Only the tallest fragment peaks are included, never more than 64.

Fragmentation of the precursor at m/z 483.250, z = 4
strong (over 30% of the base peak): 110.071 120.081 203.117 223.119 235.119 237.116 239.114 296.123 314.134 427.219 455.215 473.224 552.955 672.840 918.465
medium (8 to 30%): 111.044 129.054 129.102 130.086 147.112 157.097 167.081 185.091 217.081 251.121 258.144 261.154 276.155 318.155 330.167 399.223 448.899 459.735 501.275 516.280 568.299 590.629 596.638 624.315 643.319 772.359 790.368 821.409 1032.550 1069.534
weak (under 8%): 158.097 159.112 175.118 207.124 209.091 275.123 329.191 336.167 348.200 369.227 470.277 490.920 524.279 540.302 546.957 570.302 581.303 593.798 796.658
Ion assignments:
| m/z | ion |
|---|---|
| 918.465 | y7 |
| 473.224 | b4 |
| 314.134 | internal-PSE |
| 239.114 | b2 |
| 237.116 | b4 2+ |
| 110.071 | Imm-H |
| 235.119 | internal-PH |
| 672.840 | y11 2+ |
| 455.215 | b4-H2O |
| 427.219 | internal-LPSE |
| 296.123 | internal-PSE-H2O |
| 258.144 | y2-H2O |
| 185.091 | internal-PS |
| 448.899 | y11 3+ |
| 624.315 | y10 2+ |
| 276.155 | y2 |
| 129.102 | y1-H2O |
| 217.081 | internal-SE |
| 516.280 | y8 2+ |
| 459.735 | y7 2+ |
| 568.299 | b5-H2O |
| 643.319 | internal-PPRYE |
| 147.112 | y1 |
| 821.409 | y6 |
| 157.097 | internal-PS-CO |
| 772.359 | internal-PPRYEE |
| 318.155 | b3-H2O |
| 330.167 | internal-SEL |
| 130.086 | y1-NH3 |
| 167.081 | internal-PS-H2O |
| 336.167 | b3 |
| 348.200 | internal-PHL |
| 207.124 | internal-PH-CO |
Peptide call: HTPHLPSELPPRYEEK, probability 99%
Mods: none
Elemental formula: C87H132N24O26
Share of listed intensity explained: 65%
Bond coverage: 10 of 15
Protein match: Transmembrane protein 171 (TMEM171, Q8WVE6)
Order taken from the database: H1-T2, S7-E8, P11-E14

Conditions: The biological source of the sample is Homo sapiens. The fragments were produced by HCD.